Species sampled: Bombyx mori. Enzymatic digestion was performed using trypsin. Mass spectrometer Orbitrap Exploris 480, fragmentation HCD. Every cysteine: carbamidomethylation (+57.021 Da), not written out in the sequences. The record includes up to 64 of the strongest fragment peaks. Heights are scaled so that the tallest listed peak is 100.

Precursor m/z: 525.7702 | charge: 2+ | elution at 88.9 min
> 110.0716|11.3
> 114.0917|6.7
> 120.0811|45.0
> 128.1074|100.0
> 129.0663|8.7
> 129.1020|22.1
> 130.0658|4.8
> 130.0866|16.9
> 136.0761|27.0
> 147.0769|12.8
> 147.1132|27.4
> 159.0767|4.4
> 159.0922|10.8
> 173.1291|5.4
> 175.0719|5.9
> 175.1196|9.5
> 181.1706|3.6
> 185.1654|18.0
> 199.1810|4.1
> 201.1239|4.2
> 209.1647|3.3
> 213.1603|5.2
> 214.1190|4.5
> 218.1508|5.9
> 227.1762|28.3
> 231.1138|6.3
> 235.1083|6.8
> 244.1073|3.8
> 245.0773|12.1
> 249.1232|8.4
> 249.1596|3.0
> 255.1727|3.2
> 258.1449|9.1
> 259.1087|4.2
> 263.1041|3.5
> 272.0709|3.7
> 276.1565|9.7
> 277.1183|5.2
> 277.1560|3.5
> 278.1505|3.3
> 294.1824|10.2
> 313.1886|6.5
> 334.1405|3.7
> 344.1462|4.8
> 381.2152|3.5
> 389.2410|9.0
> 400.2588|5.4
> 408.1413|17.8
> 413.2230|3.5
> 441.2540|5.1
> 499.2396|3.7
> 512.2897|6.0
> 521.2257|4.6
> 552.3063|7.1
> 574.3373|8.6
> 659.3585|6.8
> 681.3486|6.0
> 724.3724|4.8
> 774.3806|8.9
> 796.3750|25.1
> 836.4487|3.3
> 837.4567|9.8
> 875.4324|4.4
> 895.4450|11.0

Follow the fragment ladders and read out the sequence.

From precursor m/z 525.7702 and charge 2+, the neutral mass comes to 1049.526 Da.

y series | from C-terminus | start H2O + H+ (19.018):
y1 147.1132: +128.0954 = K
y2 276.1565: +129.0433 = E
y3 389.2410: +113.0845 = L/I
y4 552.3063: +163.0653 = Y
y5 681.3486: +129.0423 = E
y6 796.3750: +115.0264 = D
y7 895.4450: +99.0700 = V
From the last y ion to the whole peptide (MH+): 155.09 = L/I with the terminal +42.01

b ladder from the N-terminus, baseline proton = 1.007:
b(n) 255.1727: +254.1654 = an unresolved gap
b(n) 499.2396: +244.0669 = a gap that may be D + E (this step gives no order)

The peptide (+42.01)-LVDEYLEK is the match, with a theoretical mass of 1049.528 Da. Telling L from I takes more than these masses.

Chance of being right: 0.90
Peak labels:
147.1132 → y1+
276.1565 → y2+
389.2410 → y3+
552.3063 → y4+
681.3486 → y5+
796.3750 → y6+
895.4450 → y7+
255.1727 → b2+
499.2396 → b4+
129.1020 → y1-H2O+
130.0866 → y1-NH3+
258.1449 → y2-H2O+
128.1074 → a1+
227.1762 → a2+
245.0773 → int DE
249.1596 → int YL-CO
277.1560 → int YL
344.1462 → int VDE
408.1413 → int DEY
521.2257 → int DEYL
136.0761 → Y immonium